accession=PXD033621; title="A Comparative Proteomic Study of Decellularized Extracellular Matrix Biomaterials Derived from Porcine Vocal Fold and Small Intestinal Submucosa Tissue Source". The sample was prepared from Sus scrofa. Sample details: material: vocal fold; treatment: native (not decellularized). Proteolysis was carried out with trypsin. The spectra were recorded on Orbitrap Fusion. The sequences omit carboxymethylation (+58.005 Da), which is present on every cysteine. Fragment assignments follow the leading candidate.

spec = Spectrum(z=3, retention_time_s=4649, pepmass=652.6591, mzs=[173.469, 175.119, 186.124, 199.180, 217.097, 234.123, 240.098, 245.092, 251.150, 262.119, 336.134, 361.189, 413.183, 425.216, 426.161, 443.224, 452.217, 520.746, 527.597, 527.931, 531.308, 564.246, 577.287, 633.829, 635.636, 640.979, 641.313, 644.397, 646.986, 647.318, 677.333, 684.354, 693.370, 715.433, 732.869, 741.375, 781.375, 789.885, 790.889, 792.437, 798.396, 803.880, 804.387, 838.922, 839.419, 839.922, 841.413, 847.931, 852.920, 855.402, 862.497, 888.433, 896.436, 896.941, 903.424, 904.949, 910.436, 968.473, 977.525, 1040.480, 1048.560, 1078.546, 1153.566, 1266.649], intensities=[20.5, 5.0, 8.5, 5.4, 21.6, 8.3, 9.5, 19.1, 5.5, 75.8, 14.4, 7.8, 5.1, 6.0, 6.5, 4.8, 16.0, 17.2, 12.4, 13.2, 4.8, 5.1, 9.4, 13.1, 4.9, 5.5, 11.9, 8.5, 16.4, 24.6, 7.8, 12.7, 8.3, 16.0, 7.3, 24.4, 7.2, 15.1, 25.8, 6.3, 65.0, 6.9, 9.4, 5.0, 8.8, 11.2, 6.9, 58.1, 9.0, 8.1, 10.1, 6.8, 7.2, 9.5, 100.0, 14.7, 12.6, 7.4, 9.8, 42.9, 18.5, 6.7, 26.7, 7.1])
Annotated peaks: 175.119 y1+ +R; 336.134 y2+ +C; 564.246 y4+ +VE; 677.333 y5+ +I; 903.424 y7+ +PE; 452.217 y7++; 1040.480 y8+ +H; 520.746 y8++; 1153.566 y9+ +L; 577.287 y9++; 1266.649 y10+ +I; 633.829 y10++; 684.354 y11++ +T; 741.375 y12++ +N; 798.396 y13++ +N; 847.931 y14++ +V; 904.949 y15++ +N; 262.119 b2+ +FN; 361.189 b3+ +V; 732.869 y12-NH3++; 789.885 y13-NH3++; 838.922 y14-H2O++; 839.419 y14-NH3++; 896.436 y15-NH3++; 245.092 b2-NH3+; 234.123 a2+; 646.986 prec-NH3+++; 251.150 internal LH; 443.224 internal NNTI; 647.318 prec-NH3+++ iso1; 839.922 y14-NH3++ iso1; 896.941 y15-NH3++ iso1
Likeliest peptide: FNVNNTILHPEIVECR (99%)
Formula: C85H134N24O27S; Monoisotopic mass: 1954.9571 Da; Error: -0.8 ppm; Explained intensity: 68%; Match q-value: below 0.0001; Order not fixed by the main ion series: P10-E11, V13-E14